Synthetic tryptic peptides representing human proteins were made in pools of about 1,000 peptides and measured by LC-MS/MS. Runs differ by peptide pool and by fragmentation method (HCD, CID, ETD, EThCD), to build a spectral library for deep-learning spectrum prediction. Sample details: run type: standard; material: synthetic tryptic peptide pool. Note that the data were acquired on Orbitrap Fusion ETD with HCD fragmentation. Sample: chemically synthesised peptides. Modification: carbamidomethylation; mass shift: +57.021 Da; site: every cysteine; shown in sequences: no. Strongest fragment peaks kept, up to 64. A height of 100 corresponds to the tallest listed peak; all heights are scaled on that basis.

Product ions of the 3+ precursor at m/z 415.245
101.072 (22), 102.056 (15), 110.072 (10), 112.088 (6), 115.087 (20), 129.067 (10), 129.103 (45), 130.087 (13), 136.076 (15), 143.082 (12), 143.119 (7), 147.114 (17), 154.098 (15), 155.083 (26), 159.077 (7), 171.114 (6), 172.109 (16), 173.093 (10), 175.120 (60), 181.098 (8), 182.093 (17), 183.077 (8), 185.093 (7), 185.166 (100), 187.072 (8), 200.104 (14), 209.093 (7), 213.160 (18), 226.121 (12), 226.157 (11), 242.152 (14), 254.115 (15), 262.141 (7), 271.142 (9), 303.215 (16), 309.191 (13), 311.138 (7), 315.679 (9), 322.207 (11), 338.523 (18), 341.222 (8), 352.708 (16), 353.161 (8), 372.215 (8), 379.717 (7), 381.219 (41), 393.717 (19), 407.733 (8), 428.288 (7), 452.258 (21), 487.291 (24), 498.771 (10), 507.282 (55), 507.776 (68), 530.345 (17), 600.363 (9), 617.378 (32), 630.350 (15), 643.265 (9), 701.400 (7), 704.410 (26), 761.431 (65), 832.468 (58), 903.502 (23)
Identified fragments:
ion	m/z
y1	175.12
y2	303.22
y4	530.35
y5	617.38
y5++	309.19
y6	704.41
y6++	352.71
y7	761.43
y7++	381.22
y8	832.47
y9	903.50
y9++	452.26
b2	242.15
b3	341.22
y7-H2O++	372.22
y8-H2O++	407.73
int. AAG	200.10
Imm-Q	101.07
Imm-R-NH3	112.09
Proposed sequence: IQVAAGSSNLKR (confidence 99%)
Molecular formula: C52H94N18O17
Bonds covered: 9 of 11
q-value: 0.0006
Neutral mass: 1242.713 Da
Termini: one end was not made by the enzyme